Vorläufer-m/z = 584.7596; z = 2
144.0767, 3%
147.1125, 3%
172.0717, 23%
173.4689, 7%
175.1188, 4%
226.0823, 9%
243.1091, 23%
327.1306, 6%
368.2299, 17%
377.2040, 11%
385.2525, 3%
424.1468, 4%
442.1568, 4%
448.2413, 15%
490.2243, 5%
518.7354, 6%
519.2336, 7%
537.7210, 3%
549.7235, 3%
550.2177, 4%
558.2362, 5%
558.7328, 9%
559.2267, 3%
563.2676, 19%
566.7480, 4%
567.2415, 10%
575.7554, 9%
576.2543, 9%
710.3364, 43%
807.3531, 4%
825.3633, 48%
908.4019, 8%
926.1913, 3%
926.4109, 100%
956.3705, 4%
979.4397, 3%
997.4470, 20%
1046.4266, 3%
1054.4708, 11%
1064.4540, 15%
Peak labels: a(2) at 144.0767, y(1) at 147.1125, b(2) at 172.0717, b(3)-NH3 at 226.0823, b(3) at 243.1091, b(4)-NH3 at 327.1306, y(3) at 377.2040, b(5)-NH3 at 442.1568, y(4) at 448.2413, y(9)-H2O²⁺ at 490.2243, y(10)-H2O²⁺ at 518.7354, y(10)-H2O²⁺ iso1 at 519.2336, y(5) at 563.2676, p-H2O²⁺ at 575.7554, p-H2O²⁺ iso1 at 576.2543, y(6) at 710.3364, y(7)-H2O at 807.3531, y(7) at 825.3633, y(8)-H2O at 908.4019, y(8) at 926.4109, y(9)-H2O at 979.4397, y(9) at 997.4470, y(10) at 1054.4708
Candidates:
* NGATDFDATEK 99%
Modifications: none | Monoisotopic mass: 1167.5044 Da | Explained intensity: 79% | Bonds covered: 9 of 10

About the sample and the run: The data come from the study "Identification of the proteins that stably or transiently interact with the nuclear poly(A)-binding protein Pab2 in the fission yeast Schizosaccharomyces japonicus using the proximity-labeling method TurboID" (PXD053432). In terms of species, the sample is from Schizosaccharomyces japonicus. The sample: material: vegetative cells; genotype: parental strain (untagged); treatment: no bait (parental control); extract: streptavidin enrichment of biotinylated proteins. The peptides come from proteins digested with trypsin. Measured on Orbitrap Fusion (HCD).